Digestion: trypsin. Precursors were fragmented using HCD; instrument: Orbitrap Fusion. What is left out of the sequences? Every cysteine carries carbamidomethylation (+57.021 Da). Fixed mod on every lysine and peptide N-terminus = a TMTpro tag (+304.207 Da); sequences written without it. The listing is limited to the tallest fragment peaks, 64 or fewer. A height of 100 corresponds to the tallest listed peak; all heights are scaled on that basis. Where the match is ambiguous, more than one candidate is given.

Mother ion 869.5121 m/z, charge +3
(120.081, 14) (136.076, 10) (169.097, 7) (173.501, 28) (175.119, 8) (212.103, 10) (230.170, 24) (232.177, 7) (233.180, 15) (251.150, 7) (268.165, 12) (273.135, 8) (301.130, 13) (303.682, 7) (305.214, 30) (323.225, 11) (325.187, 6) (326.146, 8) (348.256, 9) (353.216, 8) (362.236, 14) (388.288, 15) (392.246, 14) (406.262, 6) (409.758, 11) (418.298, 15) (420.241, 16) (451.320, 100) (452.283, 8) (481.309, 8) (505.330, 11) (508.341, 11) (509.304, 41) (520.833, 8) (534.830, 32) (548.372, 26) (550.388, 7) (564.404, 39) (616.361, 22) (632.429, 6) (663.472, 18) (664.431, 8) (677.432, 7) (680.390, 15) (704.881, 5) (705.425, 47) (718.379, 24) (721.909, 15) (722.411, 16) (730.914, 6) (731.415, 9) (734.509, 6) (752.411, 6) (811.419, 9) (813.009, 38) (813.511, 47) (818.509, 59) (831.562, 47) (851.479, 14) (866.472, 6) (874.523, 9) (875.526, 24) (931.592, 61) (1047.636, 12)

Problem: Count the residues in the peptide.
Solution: It contains 18 residues.

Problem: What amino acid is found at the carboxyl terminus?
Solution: It is lysine (K).

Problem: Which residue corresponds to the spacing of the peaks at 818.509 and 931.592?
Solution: Here the gap is 113.083, a match for leucine or isoleucine (L/I) with its residue mass of 113.084.

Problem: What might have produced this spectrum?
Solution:
1) GFPVLLHYQTVSEPAVIK, almost certain, 99%

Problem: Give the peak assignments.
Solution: 120.081 is F immonium, 136.076 is Y immonium, 169.097 is internal PA, 251.150 is internal LH, 268.165 is internal PAV, 273.135 is internal HY-CO, 301.130 is internal HY, 305.214 is intact tag, 362.236 is b1, 451.320 is y1, 481.309 is a2, 509.304 is b2, 534.830 is b7 2+, 564.404 is y2, 616.361 is b8 2+, 663.472 is y3, 677.432 is a4, 680.390 is b9 2+, 705.425 is b4, 721.909 is b10-H2O 2+, 722.411 is b10-H2O 2+ iso1, 730.914 is b10 2+, 731.415 is b10 2+ iso1, 734.509 is y4, 818.509 is b5, 831.562 is y5, 931.592 is b6, 1047.636 is y7

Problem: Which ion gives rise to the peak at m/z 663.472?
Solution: m/z 663.472 is due to y3, that is, the last 3 residues (VIK), charge 1+.

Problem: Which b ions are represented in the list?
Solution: b1, b2, b4, b5, b6, b7, b8, b9 and b10.

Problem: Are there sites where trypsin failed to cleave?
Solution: There are none.

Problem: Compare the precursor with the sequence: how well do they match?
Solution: Using the theoretical m/z of 869.5116, one obtains an error of +0.6 ppm.